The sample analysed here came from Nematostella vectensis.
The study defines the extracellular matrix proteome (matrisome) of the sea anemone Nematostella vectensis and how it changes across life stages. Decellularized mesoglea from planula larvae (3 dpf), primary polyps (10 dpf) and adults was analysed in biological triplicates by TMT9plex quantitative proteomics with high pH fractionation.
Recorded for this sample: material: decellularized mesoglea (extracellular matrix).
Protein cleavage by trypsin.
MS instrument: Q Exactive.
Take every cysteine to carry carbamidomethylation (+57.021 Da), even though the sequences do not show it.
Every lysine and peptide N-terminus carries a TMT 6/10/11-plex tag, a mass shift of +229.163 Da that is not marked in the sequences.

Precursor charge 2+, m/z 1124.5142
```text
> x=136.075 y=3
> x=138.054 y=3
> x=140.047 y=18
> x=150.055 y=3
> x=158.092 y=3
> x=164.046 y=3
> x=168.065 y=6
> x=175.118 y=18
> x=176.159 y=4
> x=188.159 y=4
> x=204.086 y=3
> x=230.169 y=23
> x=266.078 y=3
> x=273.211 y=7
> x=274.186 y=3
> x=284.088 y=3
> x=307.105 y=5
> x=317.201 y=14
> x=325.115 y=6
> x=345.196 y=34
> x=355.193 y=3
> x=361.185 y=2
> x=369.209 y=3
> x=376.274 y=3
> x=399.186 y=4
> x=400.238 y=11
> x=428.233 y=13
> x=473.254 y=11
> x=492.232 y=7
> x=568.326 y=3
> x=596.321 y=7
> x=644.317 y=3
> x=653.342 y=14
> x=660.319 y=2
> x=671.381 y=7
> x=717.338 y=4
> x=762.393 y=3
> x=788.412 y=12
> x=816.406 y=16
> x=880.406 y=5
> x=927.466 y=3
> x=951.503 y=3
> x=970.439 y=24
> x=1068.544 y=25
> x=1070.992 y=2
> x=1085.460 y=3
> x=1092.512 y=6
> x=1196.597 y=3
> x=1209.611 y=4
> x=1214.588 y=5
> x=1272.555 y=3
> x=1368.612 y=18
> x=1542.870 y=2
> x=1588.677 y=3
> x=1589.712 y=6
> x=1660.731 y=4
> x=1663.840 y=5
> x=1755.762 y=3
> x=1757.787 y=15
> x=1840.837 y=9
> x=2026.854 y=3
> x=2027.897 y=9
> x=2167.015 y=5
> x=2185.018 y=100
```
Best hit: DM[Oxidation]PAGYPSVDSSNCFTVR
Est. probability: 0.99
Also possible: none found
PTMs: oxidation on M2; Monoisotopic mass: 2247.0139 Da; Mass error: -0.0 ppm; Matched intensity: 41%; Bond coverage: 9 of 17; Protein's organism: Nematostella vectensis
Interpreted peaks:
* 136.075 = immonium Y
* 158.092 = y1-NH3+
* 175.118 = y1+
* 230.169 = tag ion
* 274.186 = y2+
* 317.201 = a1+
* 345.196 = b1+
* 399.186 = internal PSVD
* 428.233 = b2-CH4SO+
* 492.232 = b2+
* 596.321 = b4-CH4SO+
* 653.342 = b5-CH4SO+
* 660.319 = b4+
* 717.338 = b5+
* 816.406 = b6-CH4SO+
* 880.406 = b6+
* 970.439 = y8+
* 1085.460 = y9+
* 1092.512 = p-CH4SO++
* 1214.588 = b10-CH4SO+
* 1368.612 = y12+
* 1588.677 = y14+